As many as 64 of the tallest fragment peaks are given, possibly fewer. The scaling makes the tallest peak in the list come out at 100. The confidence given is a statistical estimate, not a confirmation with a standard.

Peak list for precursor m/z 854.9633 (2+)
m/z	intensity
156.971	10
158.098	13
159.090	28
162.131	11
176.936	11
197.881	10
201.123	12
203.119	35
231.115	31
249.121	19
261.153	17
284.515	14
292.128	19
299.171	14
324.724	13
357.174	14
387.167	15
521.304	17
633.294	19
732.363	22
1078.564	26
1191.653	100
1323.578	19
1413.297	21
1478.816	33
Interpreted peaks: 261.153 is y(2), 521.304 is y(4), 1078.564 is y(9), 1191.653 is y(10), 1478.816 is y(13), 231.115 is b(2), 387.167 is b(4)-18, 203.119 is a(2), 201.123 is internal-SI
ID: MVSSIIDSLEILFNK
Assignment confidence: 0.90
PTMs: none
Calculated mass: 1707.9117 Da
Error: +0.2 ppm
Source protein: Telomere-associated protein RIF1 (RIF1, Q5UIP0)
Position in protein: 136-150
Species: Homo sapiens
Residues the ladder does not order: M1-V2, S3-I5, D7-I11, L12-F13, N14-K15

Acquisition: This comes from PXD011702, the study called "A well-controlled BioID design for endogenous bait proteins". Sample source (organism): Homo sapiens. Recorded for this sample: strain: HCT116; material: cells; treatment: doxorubicin and biotin; dose: doxorubicin 1 µM; biotin 50 µM; time: 24 h; medium: McCoy's 5A with dialyzed FBS; extract: streptavidin enrichment of biotinylated proteins. Proteolysis: trypsin. The instrument in this experiment was Q Exactive. Fragment peaks have been charge-reduced to 1+ wherever their charge could be determined.